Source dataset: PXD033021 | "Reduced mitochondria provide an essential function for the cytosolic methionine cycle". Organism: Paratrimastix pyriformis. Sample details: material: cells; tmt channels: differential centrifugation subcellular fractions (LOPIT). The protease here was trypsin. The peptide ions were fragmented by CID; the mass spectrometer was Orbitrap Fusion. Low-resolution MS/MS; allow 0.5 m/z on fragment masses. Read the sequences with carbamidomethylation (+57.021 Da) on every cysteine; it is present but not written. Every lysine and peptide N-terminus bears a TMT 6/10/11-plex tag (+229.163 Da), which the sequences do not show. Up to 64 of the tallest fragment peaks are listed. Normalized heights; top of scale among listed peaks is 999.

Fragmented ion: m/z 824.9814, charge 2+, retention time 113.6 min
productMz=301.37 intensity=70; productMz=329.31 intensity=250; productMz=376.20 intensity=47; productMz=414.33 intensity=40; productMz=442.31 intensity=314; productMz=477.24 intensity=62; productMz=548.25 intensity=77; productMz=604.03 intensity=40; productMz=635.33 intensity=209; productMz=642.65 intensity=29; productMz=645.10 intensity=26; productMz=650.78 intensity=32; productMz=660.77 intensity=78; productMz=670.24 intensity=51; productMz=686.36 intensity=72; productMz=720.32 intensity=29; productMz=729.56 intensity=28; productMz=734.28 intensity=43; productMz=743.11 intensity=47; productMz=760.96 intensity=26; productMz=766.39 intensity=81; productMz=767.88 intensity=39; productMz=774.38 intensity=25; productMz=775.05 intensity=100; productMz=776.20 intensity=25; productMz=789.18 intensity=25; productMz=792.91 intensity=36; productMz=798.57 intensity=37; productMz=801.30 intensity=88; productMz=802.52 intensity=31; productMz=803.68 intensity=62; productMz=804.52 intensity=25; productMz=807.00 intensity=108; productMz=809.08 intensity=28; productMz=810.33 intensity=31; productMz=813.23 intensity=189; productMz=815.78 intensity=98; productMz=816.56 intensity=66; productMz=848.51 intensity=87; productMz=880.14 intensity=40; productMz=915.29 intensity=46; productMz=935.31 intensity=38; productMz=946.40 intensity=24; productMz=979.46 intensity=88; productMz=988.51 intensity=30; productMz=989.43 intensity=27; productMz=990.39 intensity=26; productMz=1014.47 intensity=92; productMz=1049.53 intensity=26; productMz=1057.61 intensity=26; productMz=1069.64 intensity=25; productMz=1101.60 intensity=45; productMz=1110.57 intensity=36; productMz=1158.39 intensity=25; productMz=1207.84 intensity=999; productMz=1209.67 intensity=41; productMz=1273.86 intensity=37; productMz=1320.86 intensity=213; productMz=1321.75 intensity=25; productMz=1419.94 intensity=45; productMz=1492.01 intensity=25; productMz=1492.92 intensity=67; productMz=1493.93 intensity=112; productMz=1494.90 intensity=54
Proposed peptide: VLPMMNVSATK [near certain, 99%]
Mods: only the fixed ones
Formula: C67[13C]8H131N15[15N]2O19S2
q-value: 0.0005
Protein match: leucine--tRNA ligase (PAPYR_1880, A0ABQ8URH5)
Residues: 408-418
Specificity: one end was not made by the enzyme
Ions assigned: 376.20 -> y1; 477.24 -> y2; 548.25 -> y3; 635.33 -> y4; 734.28 -> y5; 848.51 -> y6; 979.46 -> y7; 1110.57 -> y8; 1207.84 -> y9; 1320.86 -> y10; 660.77 -> y10 2+; 329.31 -> b1; 442.31 -> b2; 670.24 -> b4; 801.30 -> b5; 915.29 -> b6; 1014.47 -> b7; 1101.60 -> b8; 414.33 -> a2; 815.78 -> precursor-H2O 2+; 1321.75 -> y10 13C